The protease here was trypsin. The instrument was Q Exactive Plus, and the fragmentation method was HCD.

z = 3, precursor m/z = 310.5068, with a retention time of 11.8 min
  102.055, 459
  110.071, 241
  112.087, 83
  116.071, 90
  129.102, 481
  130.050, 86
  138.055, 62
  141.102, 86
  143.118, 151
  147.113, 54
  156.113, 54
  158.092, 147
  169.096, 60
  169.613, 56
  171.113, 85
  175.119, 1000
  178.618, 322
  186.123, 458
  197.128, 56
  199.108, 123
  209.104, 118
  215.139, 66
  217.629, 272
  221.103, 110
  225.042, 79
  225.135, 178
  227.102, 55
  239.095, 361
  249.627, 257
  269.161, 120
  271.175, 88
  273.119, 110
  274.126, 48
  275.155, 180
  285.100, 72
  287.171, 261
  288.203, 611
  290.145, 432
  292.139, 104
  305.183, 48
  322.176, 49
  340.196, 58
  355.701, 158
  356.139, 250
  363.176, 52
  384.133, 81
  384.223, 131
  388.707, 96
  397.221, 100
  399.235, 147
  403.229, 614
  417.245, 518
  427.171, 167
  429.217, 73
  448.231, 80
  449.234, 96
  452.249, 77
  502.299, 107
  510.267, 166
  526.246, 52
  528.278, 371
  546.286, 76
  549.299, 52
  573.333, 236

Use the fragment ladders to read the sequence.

Precursor m/z 310.5068, charge 3+, neutral mass 928.499 Da.

y series (read from the C-terminus; start 19.018, water plus a proton):
y1 175.119: +156.101 = R
y2 288.203: +113.084 = L/I
y3 417.245: +129.042 = E
y4 546.286: +129.041 = E
From the last y ion to the whole peptide (MH+): 383.22 = a gap, not read here

b ions: N-terminus first, starting mass one proton (1.007):
b2 186.123: +185.116 = possibly G + K (order not shown)
b3 287.171: +101.048 = T
b4 384.223: +97.052 = P

Together the steps give <gap 185.116>TPEELR, with each open stretch written as its mass. L is written for L/I.

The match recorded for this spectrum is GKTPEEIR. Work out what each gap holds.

GK weighs 185.116, for the gap of 185.116.
Peptide mass: 928.498 Da (calculated).

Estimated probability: 90%
Competing matches: GKTPEELR, 5%
Identified fragments for the leading candidate:
* 175.119 = y1
* 288.203 = y2
* 417.245 = y3
* 546.286 = y4
* 322.176 = y5(2+)
* 186.123 = b2
* 287.171 = b3
* 384.223 = b4
* 158.092 = y1-NH3
* 271.175 = y2-NH3
* 399.235 = y3-H2O
* 528.278 = y4-H2O
* 169.096 = b2-NH3
* 269.161 = b3-H2O
* 102.055 = E immonium
* 112.087 = R-NH3 immonium
Probable second peptide in the scan: AM[Oxidation]HAVIDR/3 at m/z 310.16, with y2 290.145, b3 356.139, y3 403.229, y4 502.299, b5 526.246, y5 573.333